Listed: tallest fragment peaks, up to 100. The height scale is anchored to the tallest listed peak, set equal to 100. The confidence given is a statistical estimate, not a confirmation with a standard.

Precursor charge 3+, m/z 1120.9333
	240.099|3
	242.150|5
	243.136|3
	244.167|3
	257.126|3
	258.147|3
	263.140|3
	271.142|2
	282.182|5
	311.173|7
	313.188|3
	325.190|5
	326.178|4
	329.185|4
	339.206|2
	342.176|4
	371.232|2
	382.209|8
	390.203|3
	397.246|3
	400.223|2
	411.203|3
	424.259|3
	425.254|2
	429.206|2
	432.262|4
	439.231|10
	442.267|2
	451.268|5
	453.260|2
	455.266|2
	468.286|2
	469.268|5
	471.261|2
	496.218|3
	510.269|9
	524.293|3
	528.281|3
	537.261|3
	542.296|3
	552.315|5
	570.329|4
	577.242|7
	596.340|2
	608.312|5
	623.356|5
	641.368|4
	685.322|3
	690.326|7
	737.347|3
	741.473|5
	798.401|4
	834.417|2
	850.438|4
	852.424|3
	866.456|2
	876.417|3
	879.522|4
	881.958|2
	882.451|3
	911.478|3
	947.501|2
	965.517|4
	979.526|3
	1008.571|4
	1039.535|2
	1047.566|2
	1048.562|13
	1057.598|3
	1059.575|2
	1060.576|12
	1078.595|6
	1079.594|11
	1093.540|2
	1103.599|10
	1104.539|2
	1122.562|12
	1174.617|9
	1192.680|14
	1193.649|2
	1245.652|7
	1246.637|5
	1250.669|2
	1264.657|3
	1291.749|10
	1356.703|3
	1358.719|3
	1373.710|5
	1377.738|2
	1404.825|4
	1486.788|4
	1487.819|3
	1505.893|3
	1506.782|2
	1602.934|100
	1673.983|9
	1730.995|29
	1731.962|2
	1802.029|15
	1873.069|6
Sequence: GSGAGPSPQLIIGELEQQLLQANPILEAFGNAK
Chance of being right: 60%
Observed mass: 3359.778 Da
Fragment matches: 496.218 b7-18, 834.417 b10-18, 852.424 b10, 947.501 b11-18, 965.517 b11, 1059.575 y10, 1060.576 b12-18, 1078.595 b12, 1246.637 b14-18, 1264.657 b14, 1377.738 b15, 1506.782 b16

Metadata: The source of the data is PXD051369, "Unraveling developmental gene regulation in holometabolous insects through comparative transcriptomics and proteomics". Taxon: Bombyx mori. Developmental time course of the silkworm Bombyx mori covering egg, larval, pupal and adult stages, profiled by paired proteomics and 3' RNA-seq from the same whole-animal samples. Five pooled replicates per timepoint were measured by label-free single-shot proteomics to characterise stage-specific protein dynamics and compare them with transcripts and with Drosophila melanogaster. Conditions of this sample: material: whole animal; time: pupa, day 3 post-pupation; stage: pupa. The protein sample was treated with trypsin for digestion. Fragmentation was carried out by HCD, with Orbitrap Exploris 480 as the instrument.